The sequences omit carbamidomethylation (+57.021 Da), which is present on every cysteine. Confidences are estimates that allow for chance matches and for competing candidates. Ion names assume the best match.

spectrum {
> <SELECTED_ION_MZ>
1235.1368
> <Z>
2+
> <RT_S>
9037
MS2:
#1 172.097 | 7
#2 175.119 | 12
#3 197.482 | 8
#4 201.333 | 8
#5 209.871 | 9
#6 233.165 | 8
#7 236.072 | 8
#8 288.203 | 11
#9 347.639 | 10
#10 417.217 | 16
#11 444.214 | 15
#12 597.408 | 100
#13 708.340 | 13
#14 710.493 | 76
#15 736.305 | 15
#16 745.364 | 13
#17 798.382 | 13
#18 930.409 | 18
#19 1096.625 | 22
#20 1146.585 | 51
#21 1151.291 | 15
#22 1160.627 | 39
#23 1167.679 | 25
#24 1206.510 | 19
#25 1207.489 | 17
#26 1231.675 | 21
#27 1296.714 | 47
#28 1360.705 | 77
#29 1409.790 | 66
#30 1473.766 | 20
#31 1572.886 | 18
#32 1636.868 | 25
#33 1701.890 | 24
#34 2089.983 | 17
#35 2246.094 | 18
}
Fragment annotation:
  175.119 y1 +R
  288.203 y2 +I
  597.408 y5 +PLV
  710.493 y6 +I
  1160.627 y10
  1231.675 y11 +A
  1360.705 y12 +E
  1636.868 y14 +YI
  1167.679 y11-CH4SO
  1296.714 y12-CH4SO
  233.165 a2
Peptide candidates:
* LFGGSLEEYIEATSM(ox)DIPLVIR - 0.90
Modifications: oxidation on M15; Calculated mass: 2468.2509 Da; Error: +3.3 ppm; Matched intensity: 50%; Species: Mytilus edulis; Neutral mass: 2468.259 Da

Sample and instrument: Biological source: Mytilus edulis. Sample details: material: digestive gland mitochondria; extract: phosphoprotein enrichment; treatment: hypoxia-reoxygenation (10 min anoxia, 15 min reoxygenation). The peptides come from proteins digested with trypsin. The data come from Q Exactive.